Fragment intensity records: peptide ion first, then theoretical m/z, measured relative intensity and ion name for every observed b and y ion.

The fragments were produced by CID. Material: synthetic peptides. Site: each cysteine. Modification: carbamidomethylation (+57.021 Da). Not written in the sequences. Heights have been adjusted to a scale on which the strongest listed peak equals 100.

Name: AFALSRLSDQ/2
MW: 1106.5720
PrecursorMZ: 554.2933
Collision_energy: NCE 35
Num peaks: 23
219.113 29 b2
262.103 36 y2
290.150 49 b3
323.687 1 b6 2+
349.135 25 y3
353.180 3 y6 2+
380.229 1 b7 2+
403.234 21 b4
409.722 7 y7 2+
423.745 12 b8 2+
445.241 39 y8 2+
462.219 36 y4
481.259 21 b9 2+
490.266 21 b5
518.775 35 y9 2+
618.321 22 y5
646.367 36 b6
705.353 100 y6
759.451 100 b7
818.437 53 y7
846.483 99 b8
889.474 78 y8
961.510 76 b9

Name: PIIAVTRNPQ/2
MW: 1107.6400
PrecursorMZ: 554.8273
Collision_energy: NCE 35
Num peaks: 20
211.144 38 b2
244.129 56 y2
324.228 33 b3
358.172 16 y3
395.265 48 b4
433.266 9 b8 2+
449.759 11 y8 2+
481.793 16 b9 2+
494.334 45 b5
506.301 2 y9 2+
514.273 34 y4
595.381 14 b6
615.321 100 y5
714.389 61 y6
751.482 24 b7
785.426 67 y7
865.525 67 b8
898.510 68 y8
962.578 4 b9
1011.595 2 y9

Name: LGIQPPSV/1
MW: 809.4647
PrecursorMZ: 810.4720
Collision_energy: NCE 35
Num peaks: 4
302.171 5 y3
399.224 100 y4
509.308 4 b5
693.393 9 b7

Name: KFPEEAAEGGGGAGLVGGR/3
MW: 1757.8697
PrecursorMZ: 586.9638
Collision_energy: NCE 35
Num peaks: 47
175.119 3 y1
232.140 12 y2
251.161 2 y5 2+
276.171 3 b2
279.672 1 y6 2+
289.162 51 y3
315.190 4 y7 2+
343.701 5 y8 2+
351.676 1 b6 2+
372.212 8 y9 2+
373.223 2 b3
387.195 3 b7 2+
388.230 85 y4
400.722 5 y10 2+
429.233 14 y11 2+
451.716 6 b8 2+
480.227 7 b9 2+
493.754 8 y12 2+
501.314 20 y5
502.266 7 b4
508.738 14 b10 2+
529.273 4 y13 2+
537.249 20 b11 2+
558.336 93 y6
564.791 3 y14 2+
565.759 23 b12 2+
601.278 70 b13 2+
629.373 27 y7
631.309 5 b5
686.394 100 y8
693.834 4 y16 2+
702.346 6 b6
735.865 43 b16 2+
742.360 7 y17 2+
743.416 11 y9
764.376 34 b17 2+
773.383 6 b7
792.886 9 b18 2+
800.437 7 y10
815.895 3 y18 2+
857.459 9 y11
902.425 7 b8
959.447 4 b9
1016.468 4 b10
1073.490 11 b11
1130.511 3 b12
1258.570 1 b14

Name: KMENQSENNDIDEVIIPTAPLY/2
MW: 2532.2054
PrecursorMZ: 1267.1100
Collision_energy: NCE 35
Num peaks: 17
392.218 10 y3
463.255 4 y4
661.356 84 y6
774.440 16 y7
847.361 1 b7
880.394 2 b15 2+
887.524 3 y8
986.592 1 y9
1071.505 5 b19 2+
1176.573 4 b21 2+
1190.474 2 b10
1303.558 3 b11
1418.585 2 b12
1547.628 2 b13
1646.696 8 b14
1759.780 17 b15
1872.864 100 b16

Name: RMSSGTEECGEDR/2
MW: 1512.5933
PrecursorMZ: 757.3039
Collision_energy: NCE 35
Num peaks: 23
288.149 3 b2
290.146 11 y2
419.188 2 y3
462.213 6 b4
476.210 3 y4
519.234 2 b5
519.703 2 b9 2+
612.735 1 b11 2+
620.282 4 b6
636.241 28 y5
670.248 2 b12 2+
749.325 100 b7
765.283 13 y6
878.367 29 b8
894.326 3 y7
1038.398 5 b9
1052.395 4 y9
1095.419 3 b10
1139.427 4 y10
1224.462 23 b11
1226.459 5 y11
1339.489 41 b12
1357.500 12 y12

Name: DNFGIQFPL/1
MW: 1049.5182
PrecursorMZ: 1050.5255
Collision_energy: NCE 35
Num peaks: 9
504.282 6 y4
547.251 5 b5
617.366 2 y5
674.387 4 y6
675.310 19 b6
821.456 8 y7
822.378 100 b7
919.431 46 b8
935.499 5 y8

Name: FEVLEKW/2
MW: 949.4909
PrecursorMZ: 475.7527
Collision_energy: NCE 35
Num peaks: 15
205.097 20 y1
277.118 75 b2
288.163 3 y4 2+
333.192 9 y2
337.697 2 y5 2+
373.708 6 b6 2+
376.187 22 b3
402.219 2 y6 2+
462.235 20 y3
489.271 4 b4
575.319 38 y4
618.313 12 b5
674.387 100 y5
746.408 20 b6
803.430 5 y6

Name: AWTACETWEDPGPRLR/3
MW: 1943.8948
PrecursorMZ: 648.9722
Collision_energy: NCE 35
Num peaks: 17
258.124 9 b2
348.219 72 y6 2+
359.171 3 b3
405.733 3 y7 2+
470.254 2 y8 2+
563.294 9 y9 2+
590.239 3 b5
598.378 2 y5
613.817 4 y10 2+
678.339 6 y11 2+
695.431 6 y6
758.354 20 y12 2+
793.873 24 y13 2+
820.329 2 b7
844.396 100 y14 2+
885.899 2 b15 2+
1250.478 3 b10

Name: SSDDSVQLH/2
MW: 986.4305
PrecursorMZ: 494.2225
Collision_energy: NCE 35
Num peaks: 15
156.077 10 y1
175.071 26 b2
269.161 20 y2
290.098 14 b3
397.219 45 y3
405.125 27 b4
407.190 7 y7 2+
450.707 14 y8 2+
583.320 48 y5
591.226 16 b6
698.347 42 y6
719.284 7 b7
813.374 100 y7
832.368 6 b8
900.406 2 y8

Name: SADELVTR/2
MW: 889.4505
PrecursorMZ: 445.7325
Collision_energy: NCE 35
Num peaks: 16
159.076 24 b2
175.119 7 y1
244.663 8 y4 2+
274.103 15 b3
276.167 41 y2
366.698 12 y6 2+
375.235 65 y3
402.217 4 y7 2+
403.146 19 b4
488.319 40 y4
516.230 29 b5
615.298 20 b6
617.362 22 y5
716.346 7 b7
732.389 100 y6
803.426 1 y7